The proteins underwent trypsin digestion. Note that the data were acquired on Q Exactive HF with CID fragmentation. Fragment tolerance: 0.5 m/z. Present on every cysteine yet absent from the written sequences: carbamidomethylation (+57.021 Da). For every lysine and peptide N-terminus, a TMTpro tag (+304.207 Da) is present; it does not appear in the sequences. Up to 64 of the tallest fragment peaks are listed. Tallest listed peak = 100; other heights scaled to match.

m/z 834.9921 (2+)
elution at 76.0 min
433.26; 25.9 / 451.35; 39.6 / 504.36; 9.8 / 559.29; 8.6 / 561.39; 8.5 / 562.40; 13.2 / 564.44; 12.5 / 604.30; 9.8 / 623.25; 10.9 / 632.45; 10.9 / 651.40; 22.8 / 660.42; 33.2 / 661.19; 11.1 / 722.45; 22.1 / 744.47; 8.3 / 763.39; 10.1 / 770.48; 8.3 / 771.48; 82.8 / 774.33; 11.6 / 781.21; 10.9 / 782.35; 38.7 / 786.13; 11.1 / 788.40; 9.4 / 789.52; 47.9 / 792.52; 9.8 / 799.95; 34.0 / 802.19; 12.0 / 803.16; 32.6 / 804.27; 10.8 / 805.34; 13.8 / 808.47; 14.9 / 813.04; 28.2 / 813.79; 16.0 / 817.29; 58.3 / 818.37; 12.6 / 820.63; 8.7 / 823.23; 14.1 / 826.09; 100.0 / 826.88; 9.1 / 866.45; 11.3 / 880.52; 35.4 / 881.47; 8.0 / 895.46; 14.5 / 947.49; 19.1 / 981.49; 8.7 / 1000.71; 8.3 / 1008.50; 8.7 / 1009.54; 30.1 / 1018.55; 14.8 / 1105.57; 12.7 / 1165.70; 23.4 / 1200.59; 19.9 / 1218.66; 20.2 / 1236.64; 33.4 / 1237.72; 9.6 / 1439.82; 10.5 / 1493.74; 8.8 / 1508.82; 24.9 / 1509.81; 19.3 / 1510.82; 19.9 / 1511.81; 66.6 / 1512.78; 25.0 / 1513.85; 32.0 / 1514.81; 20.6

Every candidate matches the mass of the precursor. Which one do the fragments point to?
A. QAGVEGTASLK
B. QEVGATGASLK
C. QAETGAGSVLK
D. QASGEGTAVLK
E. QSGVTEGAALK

(A)

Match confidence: confident
Explained peaks: b1 (433.26); y1 (451.35); b2 (504.36); b3 (561.39); y2 (564.44); a4 (632.45); y3 (651.40); b4 (660.42); y4 (722.45); b5-H2O (771.48); b5 (789.52); precursor-H2O^2 (826.09); y6 (880.52); y6 iso1 (881.47); b7 (947.49); y7 (1009.54); b8 (1018.55); b9 (1105.57); y9 (1165.70); b10-H2O (1200.59); b10 (1218.66); y10 (1236.64); y10 iso1 (1237.72)